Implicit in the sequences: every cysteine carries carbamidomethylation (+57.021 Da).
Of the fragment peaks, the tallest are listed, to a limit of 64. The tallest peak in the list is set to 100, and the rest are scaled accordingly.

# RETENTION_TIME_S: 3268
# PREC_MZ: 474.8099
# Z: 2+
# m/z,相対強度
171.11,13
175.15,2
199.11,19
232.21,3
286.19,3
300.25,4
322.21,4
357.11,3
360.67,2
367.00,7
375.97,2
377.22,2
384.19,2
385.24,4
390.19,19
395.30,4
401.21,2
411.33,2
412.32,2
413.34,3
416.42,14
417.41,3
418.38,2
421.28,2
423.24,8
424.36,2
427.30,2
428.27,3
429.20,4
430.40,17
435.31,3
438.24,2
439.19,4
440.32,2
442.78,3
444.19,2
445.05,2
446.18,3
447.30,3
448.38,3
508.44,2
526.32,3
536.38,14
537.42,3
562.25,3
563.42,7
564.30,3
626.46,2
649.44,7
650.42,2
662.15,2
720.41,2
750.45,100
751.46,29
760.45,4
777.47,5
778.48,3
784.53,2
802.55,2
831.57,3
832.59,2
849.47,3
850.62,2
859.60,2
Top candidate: VVTLLYLK
ID confidence: 0.99
Precursor mass error: -0.3 ppm | Bond coverage: 6 of 7 | Neutral mass: 947.605 Da
Matched peaks: 171.11 (a2), 199.11 (b2), 300.25 (b3), 385.24 (a4), 395.30 (b4-H2O), 413.34 (b4), 416.42 (y7-H2O²⁺), 423.24 (y3), 424.36 (y3 isotope), 526.32 (b5), 536.38 (y4), 537.42 (y4 isotope), 649.44 (y5), 650.42 (y5 isotope), 750.45 (y6), 751.46 (y6 isotope), 784.53 (b7-H2O), 802.55 (b7), 831.57 (y7-H2O), 849.47 (y7), 850.62 (y7 isotope)

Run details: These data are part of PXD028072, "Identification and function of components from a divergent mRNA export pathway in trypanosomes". The sample analysed here came from Trypanosoma cruzi Dm28c. The digestion used trypsin. The experiment used LTQ Orbitrap XL ETD as its mass spectrometer. Low-resolution MS/MS; allow 0.5 m/z on fragment masses.